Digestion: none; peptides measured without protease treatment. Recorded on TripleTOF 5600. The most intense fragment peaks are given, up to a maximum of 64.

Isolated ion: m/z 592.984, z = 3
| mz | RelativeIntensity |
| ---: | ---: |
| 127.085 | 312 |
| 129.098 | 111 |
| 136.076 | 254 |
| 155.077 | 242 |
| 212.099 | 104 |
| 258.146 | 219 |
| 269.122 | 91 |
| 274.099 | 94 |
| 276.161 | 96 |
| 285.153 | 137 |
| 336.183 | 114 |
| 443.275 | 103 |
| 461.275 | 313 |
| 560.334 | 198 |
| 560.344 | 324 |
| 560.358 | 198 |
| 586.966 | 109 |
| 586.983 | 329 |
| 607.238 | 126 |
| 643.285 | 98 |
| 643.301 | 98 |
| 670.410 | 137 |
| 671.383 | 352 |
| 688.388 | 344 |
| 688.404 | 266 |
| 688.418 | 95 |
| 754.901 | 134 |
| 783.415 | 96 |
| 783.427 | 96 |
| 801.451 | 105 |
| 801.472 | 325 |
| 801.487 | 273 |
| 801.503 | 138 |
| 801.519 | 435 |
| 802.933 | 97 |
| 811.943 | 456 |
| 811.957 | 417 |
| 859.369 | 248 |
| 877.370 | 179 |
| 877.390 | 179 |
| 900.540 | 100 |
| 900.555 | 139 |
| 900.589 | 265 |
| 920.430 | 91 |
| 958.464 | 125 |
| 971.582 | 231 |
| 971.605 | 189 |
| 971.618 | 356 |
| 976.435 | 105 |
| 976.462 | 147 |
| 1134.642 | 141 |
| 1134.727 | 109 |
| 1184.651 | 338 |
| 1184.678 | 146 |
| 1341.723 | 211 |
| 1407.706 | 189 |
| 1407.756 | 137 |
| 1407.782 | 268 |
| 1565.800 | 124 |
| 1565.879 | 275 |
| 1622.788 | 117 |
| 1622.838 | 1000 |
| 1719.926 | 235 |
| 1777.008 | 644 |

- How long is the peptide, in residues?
  The peptide is 18 residues long.

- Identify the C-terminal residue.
  Lysine, K.

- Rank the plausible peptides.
  GPGGTSDAYAVIQVGKEK, probability 99%

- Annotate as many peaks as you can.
  276.161: y(2), 461.275: y(4), 560.344: y(5), 688.404: y(6), 801.487: y(7), 900.555: y(8), 971.582: y(9), 1134.642: y(10), 1407.756: y(13), 754.901: y(14) 2+, 1565.800: y(15), 783.415: y(15) 2+, 1622.838: y(16), 811.943: y(16) 2+, 1719.926: y(17), 155.077: b(2), 212.099: b(3), 269.122: b(4), 643.285: b(8), 877.370: b(10), 976.435: b(11), 258.146: y(2)-H2O, 443.275: y(4)-H2O, 670.410: y(6)-H2O, 671.383: y(6)-NH3, 336.183: y(6)-NH3 2+, 802.933: y(16)-H2O 2+, 859.369: b(10)-H2O, 958.464: b(11)-H2O, 127.085: a(2), 586.966: precursor-H2O 3+, 285.153: int. QVG, 136.076: imm. Y

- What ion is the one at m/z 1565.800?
  Assignment for m/z 1565.800: y(15), i.e. the last 15 residues (GTSDAYAVIQVGKEK), charge 1+.

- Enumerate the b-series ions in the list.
  b2, b3, b4, b8, b10 and b11.

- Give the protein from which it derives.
  Rab11 family-interacting protein 1 (RAB11FIP1, Q6WKZ4), residues 34 to 51.